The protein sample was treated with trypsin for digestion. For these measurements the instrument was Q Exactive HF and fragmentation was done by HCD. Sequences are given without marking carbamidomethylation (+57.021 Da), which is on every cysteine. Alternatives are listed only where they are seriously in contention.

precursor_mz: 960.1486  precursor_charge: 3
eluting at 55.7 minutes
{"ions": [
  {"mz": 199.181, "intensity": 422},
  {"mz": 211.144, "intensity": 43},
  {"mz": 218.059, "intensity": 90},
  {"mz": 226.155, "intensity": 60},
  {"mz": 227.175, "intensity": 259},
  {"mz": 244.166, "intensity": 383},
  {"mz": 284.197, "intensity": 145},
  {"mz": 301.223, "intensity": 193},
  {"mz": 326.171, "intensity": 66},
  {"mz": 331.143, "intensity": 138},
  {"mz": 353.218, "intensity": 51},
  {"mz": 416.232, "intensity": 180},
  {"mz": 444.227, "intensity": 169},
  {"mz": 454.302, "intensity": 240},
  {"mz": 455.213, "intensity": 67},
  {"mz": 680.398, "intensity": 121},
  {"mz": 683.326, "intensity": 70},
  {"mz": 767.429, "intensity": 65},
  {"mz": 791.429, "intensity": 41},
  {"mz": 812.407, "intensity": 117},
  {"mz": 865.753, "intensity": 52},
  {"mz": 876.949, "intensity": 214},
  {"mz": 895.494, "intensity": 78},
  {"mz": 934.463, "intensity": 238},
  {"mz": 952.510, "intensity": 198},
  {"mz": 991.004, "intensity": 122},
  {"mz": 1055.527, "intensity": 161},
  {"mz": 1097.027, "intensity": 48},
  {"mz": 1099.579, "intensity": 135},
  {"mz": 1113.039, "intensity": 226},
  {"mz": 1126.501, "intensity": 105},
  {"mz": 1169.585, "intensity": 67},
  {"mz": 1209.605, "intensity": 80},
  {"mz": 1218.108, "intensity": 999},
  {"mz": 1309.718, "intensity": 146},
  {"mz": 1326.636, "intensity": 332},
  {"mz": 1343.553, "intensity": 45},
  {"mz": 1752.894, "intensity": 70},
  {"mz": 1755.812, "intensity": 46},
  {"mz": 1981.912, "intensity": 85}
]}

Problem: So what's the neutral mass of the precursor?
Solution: 2877.424 Da, from (m/z − 1.00728) × 3.

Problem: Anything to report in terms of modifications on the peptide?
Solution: Yes. The peptide carries the following: deamidation on N10.

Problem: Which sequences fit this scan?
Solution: LLGCPIDEIN[+0.9840]GDRDPLFGGASPEPLPK, probability 0.99

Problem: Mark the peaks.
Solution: [(199.181, "a2"), (211.144, "PI internal"), (218.059, "GC internal"), (226.155, "y2-H2O"), (227.175, "b2"), (244.166, "y2"), (284.197, "b3"), (326.171, "PID internal"), (331.143, "LGC internal"), (416.232, "a4"), (444.227, "b4"), (454.302, "y4"), (455.213, "PIDE internal"), (680.398, "y6"), (683.326, "PIDEIN[+0.9840] internal"), (767.429, "y7"), (865.753, "y24+++"), (876.949, "y17++"), (895.494, "y9"), (934.463, "y18++"), (952.510, "y10"), (991.004, "y19++"), (1055.527, "y20++"), (1099.579, "y11"), (1113.039, "y21++"), (1169.585, "y22++"), (1209.605, "y23-NH3++"), (1218.108, "y23++"), (1309.718, "y13"), (1326.636, "y25++"), (1752.894, "y17")]